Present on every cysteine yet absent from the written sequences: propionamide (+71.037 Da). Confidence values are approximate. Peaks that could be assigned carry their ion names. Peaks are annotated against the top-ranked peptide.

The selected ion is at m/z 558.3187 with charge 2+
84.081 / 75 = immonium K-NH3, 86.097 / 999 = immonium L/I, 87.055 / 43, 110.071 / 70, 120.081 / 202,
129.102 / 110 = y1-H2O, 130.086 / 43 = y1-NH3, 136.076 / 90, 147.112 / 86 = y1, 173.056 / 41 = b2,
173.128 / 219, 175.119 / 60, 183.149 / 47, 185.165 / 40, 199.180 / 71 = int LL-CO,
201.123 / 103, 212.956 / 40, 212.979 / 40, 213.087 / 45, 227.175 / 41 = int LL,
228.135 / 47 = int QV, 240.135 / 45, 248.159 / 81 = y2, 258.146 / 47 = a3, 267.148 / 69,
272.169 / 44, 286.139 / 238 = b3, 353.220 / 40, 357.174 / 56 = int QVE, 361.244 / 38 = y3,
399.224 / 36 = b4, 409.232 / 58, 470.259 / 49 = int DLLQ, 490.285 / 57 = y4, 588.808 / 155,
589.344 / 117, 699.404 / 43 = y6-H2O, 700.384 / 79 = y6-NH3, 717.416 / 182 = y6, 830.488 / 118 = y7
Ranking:
* GDLLQVEITK	99%
Modifications: none
Mass error: -0.5 ppm
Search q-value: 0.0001
Protein: Rho guanine nucleotide exchange factor 16 (ARHGEF16, A0AAF6DLE6)
Residues: 627-636
Observed mass: 1114.623 Da
Stretches of unproven order: G1-D2, Q5-V6

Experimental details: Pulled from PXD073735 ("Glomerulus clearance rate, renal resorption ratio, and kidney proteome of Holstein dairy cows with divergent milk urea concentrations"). The sample comes from Bos taurus. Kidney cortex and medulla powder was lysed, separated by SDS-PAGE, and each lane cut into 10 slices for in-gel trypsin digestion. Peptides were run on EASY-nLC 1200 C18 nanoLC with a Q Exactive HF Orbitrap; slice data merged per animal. Conditions of this sample: strain: German Holstein; material: kidney cortex and medulla; medium: total mixed ration, 15% crude protein. Enzyme: trypsin. Spectra from Q Exactive HF.